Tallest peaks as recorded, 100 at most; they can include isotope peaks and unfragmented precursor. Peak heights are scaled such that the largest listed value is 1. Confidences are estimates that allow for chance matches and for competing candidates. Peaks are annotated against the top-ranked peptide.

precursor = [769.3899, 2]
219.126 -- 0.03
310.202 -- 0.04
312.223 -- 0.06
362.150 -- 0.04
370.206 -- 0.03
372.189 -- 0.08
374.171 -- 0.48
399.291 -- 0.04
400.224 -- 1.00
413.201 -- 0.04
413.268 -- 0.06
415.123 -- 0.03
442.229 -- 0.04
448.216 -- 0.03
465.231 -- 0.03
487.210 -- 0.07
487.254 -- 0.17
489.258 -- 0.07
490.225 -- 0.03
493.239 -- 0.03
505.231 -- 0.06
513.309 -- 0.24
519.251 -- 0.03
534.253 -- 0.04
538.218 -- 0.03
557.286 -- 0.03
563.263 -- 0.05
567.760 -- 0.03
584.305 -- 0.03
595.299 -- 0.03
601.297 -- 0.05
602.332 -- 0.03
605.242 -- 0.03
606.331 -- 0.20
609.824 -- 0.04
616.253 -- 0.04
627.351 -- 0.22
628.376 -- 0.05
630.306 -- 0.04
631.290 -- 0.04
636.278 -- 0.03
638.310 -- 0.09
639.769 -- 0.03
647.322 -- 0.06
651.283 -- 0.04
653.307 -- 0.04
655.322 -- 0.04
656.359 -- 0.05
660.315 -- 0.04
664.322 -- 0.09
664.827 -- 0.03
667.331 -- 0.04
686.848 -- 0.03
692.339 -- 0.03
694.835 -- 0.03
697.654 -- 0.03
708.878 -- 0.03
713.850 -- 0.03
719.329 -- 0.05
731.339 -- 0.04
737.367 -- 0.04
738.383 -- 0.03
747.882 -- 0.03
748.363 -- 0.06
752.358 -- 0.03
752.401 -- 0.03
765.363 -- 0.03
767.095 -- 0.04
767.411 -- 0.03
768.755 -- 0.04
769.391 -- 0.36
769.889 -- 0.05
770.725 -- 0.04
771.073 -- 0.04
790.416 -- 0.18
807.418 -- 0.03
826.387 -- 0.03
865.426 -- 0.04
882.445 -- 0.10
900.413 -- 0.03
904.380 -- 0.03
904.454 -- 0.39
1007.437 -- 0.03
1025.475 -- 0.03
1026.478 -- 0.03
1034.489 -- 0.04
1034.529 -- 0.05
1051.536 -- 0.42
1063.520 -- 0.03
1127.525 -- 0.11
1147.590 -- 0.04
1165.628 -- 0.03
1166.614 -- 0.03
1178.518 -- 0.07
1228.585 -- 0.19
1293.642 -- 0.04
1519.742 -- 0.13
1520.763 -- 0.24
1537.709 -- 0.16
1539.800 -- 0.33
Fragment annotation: b3 at 374.17 | y3 at 400.22 | b4 at 487.25 | y4 at 513.31 | y5 at 627.35 | y10 2+ at 647.32 | b6-NH3 at 731.34 | b6 at 748.36 | precursor 2+ at 769.39 | precursor 2+ M+1 at 769.89 | y6 at 790.42 | y7 at 904.45 | b8 at 1025.48 | b8 M+1 at 1026.48 | y8-NH3 at 1034.49 | y9-NH3 at 1147.59 | y10 at 1293.64
Likeliest peptide: LMELFNYNIPQR - confident, 99%
Modified residues: none; Mass error: -6.9 ppm; Bonds covered: 8 of 11; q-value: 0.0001; Residues the ladder does not order: L1-M2, P10-R12

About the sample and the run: The digesting enzyme was trypsin.